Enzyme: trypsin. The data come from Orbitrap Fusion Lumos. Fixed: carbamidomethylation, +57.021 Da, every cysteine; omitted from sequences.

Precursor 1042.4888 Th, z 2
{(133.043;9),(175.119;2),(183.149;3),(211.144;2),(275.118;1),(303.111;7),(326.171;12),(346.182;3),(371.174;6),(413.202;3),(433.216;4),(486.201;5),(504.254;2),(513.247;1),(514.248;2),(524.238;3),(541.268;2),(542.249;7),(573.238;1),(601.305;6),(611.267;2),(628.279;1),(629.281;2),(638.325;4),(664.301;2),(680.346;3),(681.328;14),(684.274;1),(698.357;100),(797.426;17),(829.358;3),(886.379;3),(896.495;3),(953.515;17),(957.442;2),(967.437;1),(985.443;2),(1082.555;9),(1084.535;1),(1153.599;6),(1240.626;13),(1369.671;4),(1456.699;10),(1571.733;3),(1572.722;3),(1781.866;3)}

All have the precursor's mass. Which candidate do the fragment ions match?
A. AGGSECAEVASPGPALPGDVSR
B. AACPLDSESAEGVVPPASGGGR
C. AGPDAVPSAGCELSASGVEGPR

Choice B (AACPLDSESAEGVVPPASGGGR).

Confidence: 99%
What each peak is: 698.357: y(8), 953.515: y(11), 797.426: y(9), 681.328: y(8)-NH3, 1240.626: y(14), 326.171: internal PLD, 1456.699: y(16), 1082.555: y(12), 133.043: immonium C(cam), 303.111: b(3), 542.249: internal PLDSE, 371.174: internal CPL, 1153.599: y(13), 601.305: y(7), 486.201: internal CPLD, 1369.671: y(15), 433.216: y(5), 1781.866: y(19), 413.202: internal PLDS, 680.346: y(8)-H2O, 183.149: internal PL-CO, 346.182: y(4), 896.495: y(10), 1571.733: y(17), 211.144: internal PL, 629.281: internal PLDSES, 175.119: y(1), 504.254: y(6), 513.247: b(5), 275.118: a(3), 628.279: b(6)